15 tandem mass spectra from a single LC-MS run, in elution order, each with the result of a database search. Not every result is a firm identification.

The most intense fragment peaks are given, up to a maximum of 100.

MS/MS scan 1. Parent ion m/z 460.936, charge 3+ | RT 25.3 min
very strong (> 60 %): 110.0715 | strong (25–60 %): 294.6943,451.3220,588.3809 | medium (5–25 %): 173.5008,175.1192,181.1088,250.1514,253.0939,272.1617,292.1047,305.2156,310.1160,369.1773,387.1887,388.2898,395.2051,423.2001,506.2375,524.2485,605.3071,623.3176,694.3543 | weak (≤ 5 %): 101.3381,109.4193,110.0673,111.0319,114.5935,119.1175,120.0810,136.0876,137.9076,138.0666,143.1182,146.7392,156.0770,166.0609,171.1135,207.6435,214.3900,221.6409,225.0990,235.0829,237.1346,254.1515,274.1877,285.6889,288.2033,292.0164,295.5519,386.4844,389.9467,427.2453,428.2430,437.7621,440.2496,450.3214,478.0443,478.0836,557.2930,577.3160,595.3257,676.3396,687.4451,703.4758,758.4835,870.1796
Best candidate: HDGITVAVHK(tmtpro) 99%
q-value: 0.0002
Fragment matches: {"451.3220": "y1", "588.3809": "y2", "294.6943": "y2++", "687.4451": "y3", "758.4835": "y4", "253.0939": "b2", "310.1160": "b3", "423.2001": "b4", "524.2485": "b5", "623.3176": "b6", "694.3543": "b7", "235.0829": "b2-H2O", "292.1047": "b3-H2O", "506.2375": "b5-H2O", "605.3071": "b6-H2O", "676.3396": "b7-H2O", "225.0990": "a2", "395.2051": "a4", "595.3257": "a6", "143.1182": "int(GI-CO)", "171.1135": "int(GI)", "237.1346": "int(VH)", "254.1515": "int(GIT-H2O)", "272.1617": "int(GIT)", "387.1887": "int(DGIT)", "110.0715": "immonium H", "305.2156": "intact tag"}

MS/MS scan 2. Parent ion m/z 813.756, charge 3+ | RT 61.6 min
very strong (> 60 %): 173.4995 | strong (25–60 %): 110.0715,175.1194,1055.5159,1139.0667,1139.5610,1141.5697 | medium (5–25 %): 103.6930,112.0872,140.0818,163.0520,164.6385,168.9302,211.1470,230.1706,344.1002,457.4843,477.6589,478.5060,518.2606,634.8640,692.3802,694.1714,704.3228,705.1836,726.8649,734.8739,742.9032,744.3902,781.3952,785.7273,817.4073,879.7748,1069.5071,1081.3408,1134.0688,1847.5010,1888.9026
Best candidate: (tmtpro)-LK(tmtpro)EC(cam)EDTHLGEEVDR isolated at M+1 99%
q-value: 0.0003
Fragment matches: {"175.1194": "y1", "518.2606": "y4", "704.3228": "y6", "817.4073": "y7", "1055.5159": "y9", "634.8640": "b5++", "692.3802": "b6++", "742.9032": "b7++", "110.0715": "immonium H", "112.0872": "immonium R-NH3"}

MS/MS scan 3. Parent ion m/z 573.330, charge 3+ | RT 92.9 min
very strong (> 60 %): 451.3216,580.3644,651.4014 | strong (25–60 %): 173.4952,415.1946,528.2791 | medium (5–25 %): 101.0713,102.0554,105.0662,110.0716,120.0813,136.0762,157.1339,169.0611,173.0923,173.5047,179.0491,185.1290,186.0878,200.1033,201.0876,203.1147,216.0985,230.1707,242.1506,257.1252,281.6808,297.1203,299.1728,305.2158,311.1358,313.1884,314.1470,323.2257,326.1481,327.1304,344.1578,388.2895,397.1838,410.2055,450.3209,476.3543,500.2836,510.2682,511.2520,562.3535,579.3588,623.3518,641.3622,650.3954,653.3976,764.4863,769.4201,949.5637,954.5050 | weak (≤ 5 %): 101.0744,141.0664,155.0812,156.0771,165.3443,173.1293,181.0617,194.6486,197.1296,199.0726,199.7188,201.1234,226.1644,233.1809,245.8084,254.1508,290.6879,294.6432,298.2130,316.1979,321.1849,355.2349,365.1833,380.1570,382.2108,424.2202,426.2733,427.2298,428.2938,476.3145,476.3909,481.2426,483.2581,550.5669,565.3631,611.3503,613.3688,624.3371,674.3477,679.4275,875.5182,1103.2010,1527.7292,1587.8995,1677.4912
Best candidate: SQQALLQGQLAEK(tmtpro) 99%
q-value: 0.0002
Fragment matches: {"451.3216": "y1", "226.1644": "y1++", "580.3644": "y2", "290.6879": "y2++", "651.4014": "y3", "764.4863": "y4", "949.5637": "y6", "216.0985": "b2", "344.1578": "b3", "415.1946": "b4", "528.2791": "b5", "641.3622": "b6", "769.4201": "b7", "954.5050": "b9", "562.3535": "y2-H2O", "281.6808": "y2-H2O++", "875.5182": "y5-NH3", "199.0726": "b2-NH3", "326.1481": "b3-H2O", "327.1304": "b3-NH3", "397.1838": "b4-H2O", "510.2682": "b5-H2O", "511.2520": "b5-NH3", "623.3518": "b6-H2O", "624.3371": "b6-NH3", "500.2836": "a5", "613.3688": "a6", "157.1339": "int(AL-CO)", "173.0923": "int(AE-CO)", "185.1290": "int(AL)", "186.0878": "int(QG)", "200.1033": "int(QA)", "201.0876": "int(AE)", "242.1506": "int(LQ)", "257.1252": "int(QQ)", "298.2130": "int(ALL)", "299.1728": "int(LQG)", "313.1884": "int(QAL)", "314.1470": "int(QGQ)", "355.2349": "int(LLQ)", "426.2733": "int(QALL)", "427.2298": "int(LQGQ)", "101.0713": "immonium Q", "102.0554": "immonium E", "305.2158": "intact tag"}

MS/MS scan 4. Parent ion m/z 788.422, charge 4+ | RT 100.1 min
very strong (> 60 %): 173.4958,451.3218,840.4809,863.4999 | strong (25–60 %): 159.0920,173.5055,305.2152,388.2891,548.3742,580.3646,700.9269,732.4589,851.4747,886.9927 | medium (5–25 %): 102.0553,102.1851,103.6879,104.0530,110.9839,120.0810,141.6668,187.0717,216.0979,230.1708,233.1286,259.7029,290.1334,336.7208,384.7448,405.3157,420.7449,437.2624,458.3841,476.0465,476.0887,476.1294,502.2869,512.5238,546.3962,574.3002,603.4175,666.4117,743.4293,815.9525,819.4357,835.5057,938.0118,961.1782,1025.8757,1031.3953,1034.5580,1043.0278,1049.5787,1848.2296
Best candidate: K(tmtpro)LGEMWNNTAADDK(tmtpro)QPYEK(tmtpro) 99%
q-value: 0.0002
Fragment matches: {"451.3218": "y1", "580.3646": "y2", "743.4293": "y3", "840.4809": "y4", "420.7449": "y4++", "700.9269": "y6++", "815.9525": "y8++", "851.4747": "y9++", "886.9927": "y10++", "546.3962": "b2", "603.4175": "b3", "732.4589": "b4", "863.4999": "b5", "1049.5787": "b6", "405.3157": "a1", "835.5057": "a5", "187.0717": "int(GE)", "216.0979": "int(NT)", "102.0553": "immonium E", "104.0530": "immonium M", "159.0920": "immonium W", "305.2152": "intact tag"}

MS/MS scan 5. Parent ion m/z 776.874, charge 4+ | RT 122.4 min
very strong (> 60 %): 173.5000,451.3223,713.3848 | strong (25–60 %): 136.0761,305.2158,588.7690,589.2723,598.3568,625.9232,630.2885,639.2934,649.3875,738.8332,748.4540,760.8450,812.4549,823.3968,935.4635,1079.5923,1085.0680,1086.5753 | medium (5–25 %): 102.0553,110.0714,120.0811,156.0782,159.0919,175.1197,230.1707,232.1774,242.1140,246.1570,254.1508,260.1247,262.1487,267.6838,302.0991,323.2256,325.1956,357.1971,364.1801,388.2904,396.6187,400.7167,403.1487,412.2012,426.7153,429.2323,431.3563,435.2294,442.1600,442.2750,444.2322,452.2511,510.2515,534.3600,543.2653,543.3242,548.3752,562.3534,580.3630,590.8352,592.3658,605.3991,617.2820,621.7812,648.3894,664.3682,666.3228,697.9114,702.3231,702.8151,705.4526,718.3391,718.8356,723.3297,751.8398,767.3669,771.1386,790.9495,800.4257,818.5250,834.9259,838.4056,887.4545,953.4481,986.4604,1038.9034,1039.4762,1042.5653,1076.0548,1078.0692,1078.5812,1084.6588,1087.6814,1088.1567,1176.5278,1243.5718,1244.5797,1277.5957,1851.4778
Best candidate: (tmtpro)-HTQESC(cam)ETWGVN(deam)GETGTLVDM(ox)K(tmtpro) 85%; alternatively anything else 15%
Fragment matches: {"451.3223": "y1", "598.3568": "y2", "713.3848": "y3", "357.1971": "y3++", "812.4549": "y4", "442.2750": "b1", "543.3242": "b2", "800.4257": "b4", "400.7167": "b4++", "887.4545": "b5", "444.2322": "b5++", "1176.5278": "b7", "588.7690": "b7++", "639.2934": "b8++", "760.8450": "b10++", "534.3600": "y2-CH4SO", "649.3875": "y3-CH4SO", "325.1956": "y3-CH4SO++", "748.4540": "y4-CH4SO", "435.2294": "b5-H2O++", "630.2885": "b8-H2O++", "723.3297": "b9-H2O++", "751.8398": "b10-H2O++", "242.1140": "int(TGT-H2O)", "260.1247": "int(TGT)", "302.0991": "int(N(deam)GE)", "403.1487": "int(N(deam)GET)", "102.0553": "immonium E", "110.0714": "immonium H", "159.0919": "immonium W", "305.2158": "intact tag", "589.2723": "b7++ M+1"}

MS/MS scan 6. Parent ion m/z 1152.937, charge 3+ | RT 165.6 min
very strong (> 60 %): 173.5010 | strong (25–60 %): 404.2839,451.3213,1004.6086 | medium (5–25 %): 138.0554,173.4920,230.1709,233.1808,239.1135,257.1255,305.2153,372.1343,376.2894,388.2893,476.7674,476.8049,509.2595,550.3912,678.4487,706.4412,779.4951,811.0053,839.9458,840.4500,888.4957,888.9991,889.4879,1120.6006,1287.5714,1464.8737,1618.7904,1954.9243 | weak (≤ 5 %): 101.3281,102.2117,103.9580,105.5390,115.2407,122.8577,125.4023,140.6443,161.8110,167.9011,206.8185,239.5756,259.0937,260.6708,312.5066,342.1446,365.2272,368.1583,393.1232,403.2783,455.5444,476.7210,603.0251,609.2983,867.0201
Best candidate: (tmtpro)-VPC(cam)NFTMTAAC(cam)YDPSK(tmtpro)PQTQVK(tmtpro) isolated at M+1 85%; alternatively anything else 15%
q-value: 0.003
Fragment matches: {"451.3213": "y1", "550.3912": "y2", "678.4487": "y3", "779.4951": "y4", "1004.6086": "y6", "811.0053": "y9++", "404.2839": "b1", "376.2894": "a1", "372.1343": "int(PC(cam)N)", "305.2153": "intact tag"}

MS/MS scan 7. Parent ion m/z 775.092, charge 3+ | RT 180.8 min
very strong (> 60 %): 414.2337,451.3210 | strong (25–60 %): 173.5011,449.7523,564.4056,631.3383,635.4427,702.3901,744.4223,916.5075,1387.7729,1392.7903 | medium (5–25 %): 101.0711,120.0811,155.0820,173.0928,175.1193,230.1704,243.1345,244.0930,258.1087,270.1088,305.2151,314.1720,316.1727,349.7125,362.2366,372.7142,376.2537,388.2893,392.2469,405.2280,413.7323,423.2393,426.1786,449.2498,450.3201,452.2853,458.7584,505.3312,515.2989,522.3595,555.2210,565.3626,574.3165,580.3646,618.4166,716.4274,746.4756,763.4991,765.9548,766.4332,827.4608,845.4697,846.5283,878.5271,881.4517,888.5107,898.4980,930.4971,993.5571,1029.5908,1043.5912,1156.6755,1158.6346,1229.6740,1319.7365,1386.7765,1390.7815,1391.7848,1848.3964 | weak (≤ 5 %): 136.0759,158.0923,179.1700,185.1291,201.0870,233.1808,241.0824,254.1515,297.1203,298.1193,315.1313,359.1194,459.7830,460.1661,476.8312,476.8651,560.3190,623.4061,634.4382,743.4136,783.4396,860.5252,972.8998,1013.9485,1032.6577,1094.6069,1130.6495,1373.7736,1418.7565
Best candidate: (tmtpro)-GPDGLTALEATDN(deam)QAIK(tmtpro) 98%
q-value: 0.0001
Fragment matches: {"451.3210": "y1", "564.4056": "y2", "635.4427": "y3", "763.4991": "y4", "878.5271": "y5", "993.5571": "y6", "1094.6069": "y7", "362.2366": "b1", "574.3165": "b3", "631.3383": "b4", "744.4223": "b5", "845.4697": "b6", "916.5075": "b7", "1029.5908": "b8", "1158.6346": "b9", "1229.6740": "b10", "618.4166": "y3-NH3", "746.4756": "y4-NH3", "827.4608": "b6-H2O", "898.4980": "b7-H2O", "716.4274": "a5", "888.5107": "a7", "270.1088": "int(PDG)", "314.1720": "int(ALE)", "315.1313": "int(N(deam)QA)", "359.1194": "int(DN(deam)Q)", "460.1661": "int(TDN(deam)Q)", "101.0711": "immonium Q", "305.2151": "intact tag"}

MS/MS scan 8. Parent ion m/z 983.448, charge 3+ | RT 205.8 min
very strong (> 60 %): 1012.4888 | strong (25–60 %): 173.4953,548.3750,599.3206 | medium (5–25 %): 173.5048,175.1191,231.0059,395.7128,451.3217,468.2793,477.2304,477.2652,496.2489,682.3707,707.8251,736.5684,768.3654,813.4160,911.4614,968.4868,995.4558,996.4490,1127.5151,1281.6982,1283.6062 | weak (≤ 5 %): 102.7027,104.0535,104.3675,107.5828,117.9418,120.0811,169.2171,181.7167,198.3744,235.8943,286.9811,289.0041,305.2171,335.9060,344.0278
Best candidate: (tmtpro)-YMPGSAGMDTTM(ox)TGVDPFTGNSAYR isolated at M+1 45%; alternatively (tmtpro)-YMPGSAGM(ox)DTTMTGVDPFTGNSAYR isolated at M+1 45%
Positional isomers that this scan does not fully resolve.
Fragment matches (top candidate): {"175.1191": "y1", "496.2489": "y4", "768.3654": "y7", "1012.4888": "y9", "1127.5151": "y10", "1283.6062": "y12", "468.2793": "b1", "599.3206": "b2", "911.4614": "b6", "968.4868": "b7", "995.4558": "y9-NH3", "104.0535": "immonium M", "120.0811": "immonium F", "305.2171": "intact tag"}

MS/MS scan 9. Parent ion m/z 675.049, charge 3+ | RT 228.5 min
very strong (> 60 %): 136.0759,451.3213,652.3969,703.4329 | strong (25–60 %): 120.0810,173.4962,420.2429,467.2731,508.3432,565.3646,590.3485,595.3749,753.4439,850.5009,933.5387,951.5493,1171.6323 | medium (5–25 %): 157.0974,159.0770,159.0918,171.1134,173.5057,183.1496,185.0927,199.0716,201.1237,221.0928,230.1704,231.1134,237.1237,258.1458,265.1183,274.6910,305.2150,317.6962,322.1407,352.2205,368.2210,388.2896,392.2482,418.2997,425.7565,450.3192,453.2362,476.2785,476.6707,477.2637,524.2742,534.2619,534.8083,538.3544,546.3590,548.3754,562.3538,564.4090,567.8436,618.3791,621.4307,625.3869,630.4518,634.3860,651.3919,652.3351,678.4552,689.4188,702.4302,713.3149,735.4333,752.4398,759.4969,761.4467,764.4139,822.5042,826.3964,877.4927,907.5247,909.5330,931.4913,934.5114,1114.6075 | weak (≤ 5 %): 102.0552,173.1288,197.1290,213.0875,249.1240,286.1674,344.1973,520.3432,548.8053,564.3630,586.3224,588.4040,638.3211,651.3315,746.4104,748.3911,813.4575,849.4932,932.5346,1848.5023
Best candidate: (tmtpro)-N(deam)GLLFTYGVTGSGK(tmtpro) 99%
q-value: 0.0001
Fragment matches: {"451.3213": "y1", "508.3432": "y2", "595.3749": "y3", "652.3969": "y4", "753.4439": "y5", "909.5330": "y7", "420.2429": "b1", "477.2637": "b2", "590.3485": "b3", "703.4329": "b4", "850.5009": "b5", "951.5493": "b6", "1114.6075": "b7", "1171.6323": "b8", "634.3860": "y4-H2O", "317.6962": "y4-H2O++", "735.4333": "y5-H2O", "368.2210": "y5-H2O++", "933.5387": "b6-H2O", "392.2482": "a1", "562.3538": "a3", "822.5042": "a5", "157.0974": "int(GV)", "159.0770": "int(TG)", "171.1134": "int(GL)", "173.1288": "int(VT-CO)", "201.1237": "int(VT)", "221.0928": "int(YG)", "231.1134": "int(FT-H2O)", "237.1237": "int(TY-CO)", "249.1240": "int(FT)", "258.1458": "int(GVT)", "265.1183": "int(TY)", "322.1407": "int(TYG)", "120.0810": "immonium F", "136.0759": "immonium Y", "305.2150": "intact tag"}

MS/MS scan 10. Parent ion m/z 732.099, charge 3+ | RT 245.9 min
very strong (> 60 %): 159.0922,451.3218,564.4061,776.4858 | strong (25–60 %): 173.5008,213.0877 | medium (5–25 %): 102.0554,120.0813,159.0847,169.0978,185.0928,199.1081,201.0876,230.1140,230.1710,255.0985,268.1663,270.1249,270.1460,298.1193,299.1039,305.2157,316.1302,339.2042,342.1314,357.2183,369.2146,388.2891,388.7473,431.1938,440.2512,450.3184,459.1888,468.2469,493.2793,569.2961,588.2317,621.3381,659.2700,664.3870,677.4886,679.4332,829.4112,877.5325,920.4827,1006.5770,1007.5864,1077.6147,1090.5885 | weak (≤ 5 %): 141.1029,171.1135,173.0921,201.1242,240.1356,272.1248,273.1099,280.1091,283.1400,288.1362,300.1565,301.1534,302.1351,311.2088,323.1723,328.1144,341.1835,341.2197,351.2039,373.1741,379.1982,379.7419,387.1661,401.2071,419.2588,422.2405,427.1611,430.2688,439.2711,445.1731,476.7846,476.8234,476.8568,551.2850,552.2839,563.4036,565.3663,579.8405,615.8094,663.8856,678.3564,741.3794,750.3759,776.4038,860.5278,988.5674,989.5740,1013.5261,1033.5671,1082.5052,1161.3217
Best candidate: LGPPQQGLELGVGDGVLLK(tmtpro) 99%
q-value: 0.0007
Fragment matches: {"451.3218": "y1", "564.4061": "y2", "677.4886": "y3", "171.1135": "b2", "268.1663": "b3", "493.2793": "b5", "621.3381": "b6", "678.3564": "b7", "920.4827": "b9", "1033.5671": "b10", "1090.5885": "b11", "272.1248": "int(VGD)", "300.1565": "int(GLE)", "323.1723": "int(PPQ)", "102.0554": "immonium E", "305.2157": "intact tag"}

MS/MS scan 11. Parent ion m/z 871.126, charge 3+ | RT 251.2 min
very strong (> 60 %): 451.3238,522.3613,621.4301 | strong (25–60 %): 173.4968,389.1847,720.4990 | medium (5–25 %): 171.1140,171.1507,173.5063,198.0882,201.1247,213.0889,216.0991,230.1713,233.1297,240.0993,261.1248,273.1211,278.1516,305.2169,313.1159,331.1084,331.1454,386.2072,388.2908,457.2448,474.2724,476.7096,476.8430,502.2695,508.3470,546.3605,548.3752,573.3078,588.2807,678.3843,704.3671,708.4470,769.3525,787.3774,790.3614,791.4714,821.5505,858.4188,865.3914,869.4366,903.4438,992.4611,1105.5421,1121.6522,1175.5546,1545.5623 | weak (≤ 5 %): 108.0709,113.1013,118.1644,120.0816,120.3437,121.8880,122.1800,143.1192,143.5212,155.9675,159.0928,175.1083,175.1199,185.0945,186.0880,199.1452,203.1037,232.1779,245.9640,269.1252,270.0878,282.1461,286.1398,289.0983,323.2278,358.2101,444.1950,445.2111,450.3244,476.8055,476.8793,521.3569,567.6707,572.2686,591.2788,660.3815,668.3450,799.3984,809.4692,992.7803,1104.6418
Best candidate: TTPYQIAC(cam)GISQGLADNTVVAK(tmtpro) 99%
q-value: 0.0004
Fragment matches: {"451.3238": "y1", "522.3613": "y2", "621.4301": "y3", "720.4990": "y4", "821.5505": "y5", "1121.6522": "y8", "203.1037": "b2", "591.2788": "b5", "704.3671": "b6", "992.4611": "b9", "1105.5421": "b10", "185.0945": "b2-H2O", "282.1461": "b3-H2O", "445.2111": "b4-H2O", "1175.5546": "b11-NH3", "175.1083": "a2", "143.1192": "int(GI-CO)", "171.1140": "int(GI)", "171.1507": "int(VV-CO)", "186.0880": "int(QG)", "198.0882": "int(SQ-H2O)", "199.1452": "int(VV)", "201.1247": "int(IS)", "216.0991": "int(SQ)", "233.1297": "int(PY-CO)", "261.1248": "int(PY)", "273.1211": "int(SQG)", "289.0983": "int(AC(cam)G)", "331.1454": "int(C(cam)GI)", "386.2072": "int(GISQ)", "389.1847": "int(PYQ)", "502.2695": "int(PYQI)", "573.3078": "int(PYQIA)", "305.2169": "intact tag"}

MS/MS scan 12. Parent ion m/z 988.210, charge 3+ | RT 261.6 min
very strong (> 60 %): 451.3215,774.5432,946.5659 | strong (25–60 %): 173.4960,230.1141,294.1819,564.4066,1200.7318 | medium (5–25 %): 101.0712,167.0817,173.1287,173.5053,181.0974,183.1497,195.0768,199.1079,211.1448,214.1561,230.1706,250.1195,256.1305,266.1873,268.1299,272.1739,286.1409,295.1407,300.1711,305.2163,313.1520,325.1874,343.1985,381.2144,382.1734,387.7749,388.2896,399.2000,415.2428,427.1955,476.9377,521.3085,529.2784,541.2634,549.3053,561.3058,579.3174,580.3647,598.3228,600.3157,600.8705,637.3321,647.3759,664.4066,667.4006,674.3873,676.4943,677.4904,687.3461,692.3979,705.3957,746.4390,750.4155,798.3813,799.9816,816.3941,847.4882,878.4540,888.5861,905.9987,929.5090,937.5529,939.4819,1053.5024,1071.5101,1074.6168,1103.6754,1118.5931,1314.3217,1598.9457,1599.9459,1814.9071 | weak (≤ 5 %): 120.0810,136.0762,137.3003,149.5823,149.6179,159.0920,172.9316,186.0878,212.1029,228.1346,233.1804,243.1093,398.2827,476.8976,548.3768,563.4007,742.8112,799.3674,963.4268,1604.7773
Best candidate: TQLWASEPGTPPVPTSLPSQNPILK(tmtpro) 99%
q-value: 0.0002
Fragment matches: {"451.3215": "y1", "564.4066": "y2", "677.4904": "y3", "774.5432": "y4", "387.7749": "y4++", "888.5861": "y5", "1103.6754": "y7", "1200.7318": "y8", "600.8705": "y8++", "1598.9457": "y12", "799.9816": "y12++", "946.5659": "y15++", "230.1141": "b2", "343.1985": "b3", "529.2784": "b4", "600.3157": "b5", "687.3461": "b6", "816.3941": "b7", "1071.5101": "b10", "937.5529": "y15-H2O++", "212.1029": "b2-H2O", "325.1874": "b3-H2O", "798.3813": "b7-H2O", "799.3674": "b7-NH3", "1053.5024": "b10-H2O", "181.0974": "int(TP-H2O)", "183.1497": "int(LP-CO)", "199.1079": "int(TP)", "211.1448": "int(LP)", "243.1093": "int(QN)", "256.1305": "int(PGT)", "268.1299": "int(PTS-H2O)", "272.1739": "int(LW-CO)", "286.1409": "int(PTS)", "294.1819": "int(PPV)", "295.1407": "int(PSQ-H2O)", "300.1711": "int(LW)", "313.1520": "int(PSQ)", "427.1955": "int(PSQN)", "549.3053": "int(PGTPPV)", "579.3174": "int(PPVPTS)", "637.3321": "int(PSQNPI)", "101.0712": "immonium Q", "159.0920": "immonium W", "305.2163": "intact tag", "1599.9459": "y12 M+1"}

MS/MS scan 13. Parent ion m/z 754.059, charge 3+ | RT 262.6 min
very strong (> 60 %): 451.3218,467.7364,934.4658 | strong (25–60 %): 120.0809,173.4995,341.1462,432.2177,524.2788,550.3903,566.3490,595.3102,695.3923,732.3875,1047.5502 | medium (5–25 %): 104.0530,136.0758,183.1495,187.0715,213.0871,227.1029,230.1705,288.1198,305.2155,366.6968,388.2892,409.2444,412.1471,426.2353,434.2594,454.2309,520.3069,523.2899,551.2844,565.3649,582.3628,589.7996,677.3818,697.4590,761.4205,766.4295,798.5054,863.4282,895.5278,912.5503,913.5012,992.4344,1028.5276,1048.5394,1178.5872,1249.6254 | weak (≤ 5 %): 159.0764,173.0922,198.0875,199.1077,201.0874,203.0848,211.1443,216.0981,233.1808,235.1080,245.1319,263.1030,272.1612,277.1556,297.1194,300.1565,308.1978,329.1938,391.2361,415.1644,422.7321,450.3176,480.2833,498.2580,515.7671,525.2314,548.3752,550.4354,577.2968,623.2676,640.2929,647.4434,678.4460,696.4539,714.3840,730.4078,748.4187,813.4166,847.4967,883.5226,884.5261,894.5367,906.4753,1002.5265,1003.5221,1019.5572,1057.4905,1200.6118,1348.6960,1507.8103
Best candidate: DAIPENLPPLTADFAEDK(tmtpro) 99%
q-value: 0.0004
Fragment matches: {"451.3218": "y1", "566.3490": "y2", "695.3923": "y3", "766.4295": "y4", "913.5012": "y5", "1028.5276": "y6", "1200.6118": "y8", "1507.8103": "y11", "187.0715": "b2", "300.1565": "b3", "640.2929": "b6", "677.3818": "y3-H2O", "748.4187": "y4-H2O", "623.2676": "b6-NH3", "159.0764": "a2", "272.1612": "a3", "288.1198": "int(TAD)", "308.1978": "int(LPP)", "341.1462": "int(PEN)", "409.2444": "int(PPLT)", "454.2309": "int(IPEN)", "480.2833": "int(PPLTA)", "498.2580": "int(PLTAD)", "551.2844": "int(PENLP)", "595.3102": "int(PPLTAD)", "120.0809": "immonium F", "305.2155": "intact tag"}

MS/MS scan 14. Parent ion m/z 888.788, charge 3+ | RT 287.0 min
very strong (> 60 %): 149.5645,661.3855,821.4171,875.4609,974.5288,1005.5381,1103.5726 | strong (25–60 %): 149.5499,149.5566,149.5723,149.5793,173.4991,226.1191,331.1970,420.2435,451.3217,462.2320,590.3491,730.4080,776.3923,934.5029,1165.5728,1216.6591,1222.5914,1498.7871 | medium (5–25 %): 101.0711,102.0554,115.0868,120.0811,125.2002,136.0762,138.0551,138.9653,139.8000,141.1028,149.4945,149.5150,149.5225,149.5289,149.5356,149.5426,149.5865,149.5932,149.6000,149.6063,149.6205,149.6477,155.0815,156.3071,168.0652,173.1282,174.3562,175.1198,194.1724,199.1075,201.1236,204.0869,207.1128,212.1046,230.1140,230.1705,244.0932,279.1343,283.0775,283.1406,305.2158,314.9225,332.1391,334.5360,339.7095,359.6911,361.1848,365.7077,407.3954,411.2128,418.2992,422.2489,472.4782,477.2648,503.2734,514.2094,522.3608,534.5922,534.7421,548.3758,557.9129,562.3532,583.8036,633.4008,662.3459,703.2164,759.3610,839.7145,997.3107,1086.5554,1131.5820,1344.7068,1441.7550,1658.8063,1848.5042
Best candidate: (tmtpro)-N(deam)GLAC(cam)LAC(cam)GPQLEVVNSLTGER isolated at M+1 90%
Fragment matches: {"175.1198": "y1", "361.1848": "y3", "462.2320": "y4", "662.3459": "y6", "776.3923": "y7", "875.4609": "y8", "974.5288": "y9", "1103.5726": "y10", "1216.6591": "y11", "1344.7068": "y12", "1498.7871": "y14", "420.2435": "b1", "477.2648": "b2", "590.3491": "b3", "661.3855": "b4", "821.4171": "b5", "934.5029": "b6", "1005.5381": "b7", "1165.5728": "b8", "1222.5914": "b9", "759.3610": "y7-NH3", "1086.5554": "y10-NH3", "562.3532": "a3", "155.0815": "int(GP)", "173.1282": "int(SL-CO)", "201.1236": "int(SL)", "226.1191": "int(PQ)", "283.1406": "int(GPQ)", "101.0711": "immonium Q", "102.0554": "immonium E", "305.2158": "intact tag"}

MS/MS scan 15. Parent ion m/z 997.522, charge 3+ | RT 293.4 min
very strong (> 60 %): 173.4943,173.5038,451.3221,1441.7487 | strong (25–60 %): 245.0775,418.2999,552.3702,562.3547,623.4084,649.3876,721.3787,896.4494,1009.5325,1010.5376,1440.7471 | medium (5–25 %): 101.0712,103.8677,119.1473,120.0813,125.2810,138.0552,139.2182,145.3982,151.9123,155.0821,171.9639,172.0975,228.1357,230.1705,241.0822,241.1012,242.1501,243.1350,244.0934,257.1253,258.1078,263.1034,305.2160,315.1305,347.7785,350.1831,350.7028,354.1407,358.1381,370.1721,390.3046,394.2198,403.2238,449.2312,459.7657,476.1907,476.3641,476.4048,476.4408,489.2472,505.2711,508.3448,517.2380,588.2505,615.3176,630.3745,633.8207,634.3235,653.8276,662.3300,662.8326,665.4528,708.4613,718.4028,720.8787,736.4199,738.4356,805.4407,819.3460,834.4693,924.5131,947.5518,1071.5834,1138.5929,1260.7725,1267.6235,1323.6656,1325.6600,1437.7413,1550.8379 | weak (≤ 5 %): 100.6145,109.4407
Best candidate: (tmtpro)-GSLSSC(cam)LQ(deam)EGLIPGSQFWDATK(tmtpro) 65%; alternatively (tmtpro)-GSLSSC(cam)LQEGLIPGSQFWDATK(tmtpro) isolated at M+1 30%
Either deamidation, or the instrument picked a heavier isotope.
Fragment matches (top candidate): {"451.3221": "y1", "552.3702": "y2", "623.4084": "y3", "738.4356": "y4", "924.5131": "y5", "1071.5834": "y6", "1440.7471": "y10", "720.8787": "y10++", "562.3547": "b3", "649.3876": "b4", "736.4199": "b5", "896.4494": "b6", "1009.5325": "b7", "1267.6235": "b9", "1437.7413": "b11", "718.4028": "b5-H2O", "370.1721": "int(PGSQ)", "101.0712": "immonium Q", "120.0813": "immonium F", "305.2160": "intact tag", "721.3787": "y10++ M+1"}

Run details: organism=Mus musculus. The digest was prepared with trypsin. The fragmentation method was HCD, and the measurements were made on Orbitrap Fusion.